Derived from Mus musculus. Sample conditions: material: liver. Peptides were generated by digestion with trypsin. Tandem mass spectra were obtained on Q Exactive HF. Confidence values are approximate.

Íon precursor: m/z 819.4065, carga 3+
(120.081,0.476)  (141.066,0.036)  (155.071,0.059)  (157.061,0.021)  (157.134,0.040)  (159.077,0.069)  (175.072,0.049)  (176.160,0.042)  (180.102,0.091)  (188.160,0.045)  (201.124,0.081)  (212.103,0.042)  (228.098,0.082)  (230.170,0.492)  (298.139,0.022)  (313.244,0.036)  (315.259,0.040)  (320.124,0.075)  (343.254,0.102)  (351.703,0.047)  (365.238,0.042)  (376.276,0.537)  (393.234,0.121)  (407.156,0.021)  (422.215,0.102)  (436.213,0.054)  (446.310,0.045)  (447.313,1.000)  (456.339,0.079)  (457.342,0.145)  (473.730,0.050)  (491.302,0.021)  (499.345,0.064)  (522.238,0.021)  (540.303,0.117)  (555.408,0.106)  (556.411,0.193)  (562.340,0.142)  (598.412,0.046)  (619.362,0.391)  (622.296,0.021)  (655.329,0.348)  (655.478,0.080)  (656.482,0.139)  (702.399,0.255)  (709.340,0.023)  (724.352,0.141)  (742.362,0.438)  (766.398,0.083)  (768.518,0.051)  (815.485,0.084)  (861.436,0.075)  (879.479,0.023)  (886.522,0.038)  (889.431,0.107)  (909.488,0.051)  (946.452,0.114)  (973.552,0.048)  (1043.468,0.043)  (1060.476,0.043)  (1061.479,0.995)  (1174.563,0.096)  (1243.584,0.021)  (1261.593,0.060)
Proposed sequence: [TMT6plex]-YFDSFGDLSSASAIM[Oxidation]GN[Deamidated]AK[TMT6plex]
Estimated probability: 99%
Mods: a TMT 6/10/11-plex tag on the N-terminus, oxidation on M15, deamidation on N17 and a TMT 6/10/11-plex tag on K19; Calculated monoisotopic mass: 2455.1983 Da; Precursor mass error: -0.3 ppm; Cleavages seen: 15 of 18; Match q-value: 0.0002; Precursor neutral mass: 2455.198 Da; Residues the ladder does not order: S10-A13
Peaks accounted for: y1 = 376.276, y2 = 447.313, y3 = 562.340, y4 = 619.362, y5 = 766.398, y6 = 879.479, b1 = 393.234, b2 = 540.303, b3 = 655.329, b4 = 742.362, b5 = 889.431, b6 = 946.452, b7 = 1061.479, b8 = 1174.563, b9 = 1261.593, y5-CH4SO = 702.399, y6-CH4SO = 815.485, y7-CH4SO = 886.522, y8-CH4SO = 973.552, b4-H2O = 724.352, b7-H2O = 1043.468, b9-H2O = 1243.584, a1 = 365.238, a5 = 861.436, internal SA-H2O = 141.066, internal SS-H2O = 157.061, internal SA = 159.077, internal SS = 175.072, internal LS = 201.124, internal FGD = 320.124, internal DSFG = 407.156, immonium F = 120.081, intact tag = 230.170